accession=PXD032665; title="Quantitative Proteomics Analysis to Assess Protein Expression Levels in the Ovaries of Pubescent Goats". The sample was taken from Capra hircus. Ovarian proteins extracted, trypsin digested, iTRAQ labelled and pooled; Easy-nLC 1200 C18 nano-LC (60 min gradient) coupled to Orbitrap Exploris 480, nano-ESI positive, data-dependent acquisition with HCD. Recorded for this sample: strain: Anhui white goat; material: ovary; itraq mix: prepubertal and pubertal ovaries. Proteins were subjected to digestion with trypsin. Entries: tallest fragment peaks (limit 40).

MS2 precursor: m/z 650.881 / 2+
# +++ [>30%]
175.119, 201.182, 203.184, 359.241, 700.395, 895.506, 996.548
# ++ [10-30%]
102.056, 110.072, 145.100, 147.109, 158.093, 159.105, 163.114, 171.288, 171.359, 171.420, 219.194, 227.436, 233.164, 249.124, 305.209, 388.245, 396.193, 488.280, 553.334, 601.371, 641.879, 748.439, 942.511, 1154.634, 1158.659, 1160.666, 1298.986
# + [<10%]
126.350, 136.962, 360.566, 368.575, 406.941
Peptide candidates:
* (+304.21)-TFFLEALR | 0.99
Modifications: an iTRAQ 8-plex tag on the N-terminus
Monoisotopic mass: 1299.7494 Da
Backbone bonds with an ion: 6 of 7
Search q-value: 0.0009
Labelled peaks: 175.119 y1; 359.241 y3; 488.280 y4; 601.371 y5; 748.439 y6; 895.506 y7; 553.334 b2; 700.395 b3; 942.511 b5; 158.093 y1-NH3; 641.879 p-H2O(2+); 102.056 E immonium